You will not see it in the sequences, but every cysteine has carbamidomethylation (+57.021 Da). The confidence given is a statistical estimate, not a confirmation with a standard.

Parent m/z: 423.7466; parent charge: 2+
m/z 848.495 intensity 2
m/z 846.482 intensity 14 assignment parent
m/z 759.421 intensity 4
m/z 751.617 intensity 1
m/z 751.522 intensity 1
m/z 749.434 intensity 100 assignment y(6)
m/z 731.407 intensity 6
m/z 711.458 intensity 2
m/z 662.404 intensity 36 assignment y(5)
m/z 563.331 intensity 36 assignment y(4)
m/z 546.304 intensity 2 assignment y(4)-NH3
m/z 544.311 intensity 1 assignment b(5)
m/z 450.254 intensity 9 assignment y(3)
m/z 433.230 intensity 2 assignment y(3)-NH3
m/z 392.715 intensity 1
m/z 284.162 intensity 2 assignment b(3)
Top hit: PSVLFQR
How sure: 0.99
Modified residues: none
Elemental formula: C39H63N11O10
Calculated monoisotopic mass: 845.4759 Da
Precursor error: +3.2 ppm
Bond coverage: 5 of 6
Peptide ends: one end was not made by the enzyme

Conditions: Taxonomy: Phytophthora nicotianae. Experimental condition: material: zoospore flagella membrane fraction; time: zoospore stage; medium: V8 liquid medium, then 2% water agar for 7 days, zoospores released in water; extract: membrane-enriched (Mem-PER), SDS-PAGE gel band in-gel tryptic digest. Digestion of the proteins employed trypsin. Acquisition instrument: timsTOF Pro.